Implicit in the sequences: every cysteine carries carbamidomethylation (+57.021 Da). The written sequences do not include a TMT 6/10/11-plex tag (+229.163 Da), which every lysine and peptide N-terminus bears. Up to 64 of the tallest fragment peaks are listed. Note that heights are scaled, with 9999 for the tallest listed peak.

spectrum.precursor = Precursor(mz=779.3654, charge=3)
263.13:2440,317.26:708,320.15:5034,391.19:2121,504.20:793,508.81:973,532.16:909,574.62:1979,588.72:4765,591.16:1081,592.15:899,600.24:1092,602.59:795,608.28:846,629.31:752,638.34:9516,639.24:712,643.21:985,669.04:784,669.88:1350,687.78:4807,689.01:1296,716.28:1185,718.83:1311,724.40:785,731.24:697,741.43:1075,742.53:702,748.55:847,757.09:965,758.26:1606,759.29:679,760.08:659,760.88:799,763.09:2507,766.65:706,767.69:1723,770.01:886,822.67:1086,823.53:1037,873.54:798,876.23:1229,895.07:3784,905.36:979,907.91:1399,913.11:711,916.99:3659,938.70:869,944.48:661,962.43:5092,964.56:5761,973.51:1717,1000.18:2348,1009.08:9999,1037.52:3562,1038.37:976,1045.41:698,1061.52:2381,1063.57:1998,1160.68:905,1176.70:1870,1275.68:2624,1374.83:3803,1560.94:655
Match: SPGEMGCDIVVGEGQSLAGPM(+15.99), 0.99
Modified residues: oxidation on M21; Cleavages seen: 14 of 20; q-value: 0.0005; Specificity: one end was not made by the enzyme
Fragment matches: 263.13 = y2, 317.26 = b1, 320.15 = y3, 391.19 = y4, 504.20 = y5, 588.72 = b9++, 591.16 = y6, 600.24 = b4, 629.31 = b10-H2O++, 638.34 = b10++, 687.78 = b11++, 716.28 = b12++, 731.24 = b5, 873.54 = b15++, 905.36 = y9, 907.91 = b16-H2O++, 916.99 = b16++, 944.48 = y10-H2O, 962.43 = y10, 964.56 = b17-H2O++, 973.51 = b17++, 1000.18 = b18-H2O++, 1009.08 = b18++, 1037.52 = b19++, 1045.41 = b8-H2O, 1061.52 = y11, 1063.57 = b8, 1160.68 = y12, 1275.68 = b10, 1374.83 = b11, 1560.94 = b13

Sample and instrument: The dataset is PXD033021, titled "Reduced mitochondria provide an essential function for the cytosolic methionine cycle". The sample is from Paratrimastix pyriformis. Conditions of this sample: material: cells; tmt channels: differential centrifugation subcellular fractions (LOPIT). enzyme=trypsin. Spectra were recorded on Orbitrap Fusion using CID fragmentation. The fragment scans are low resolution (about ±0.5 m/z).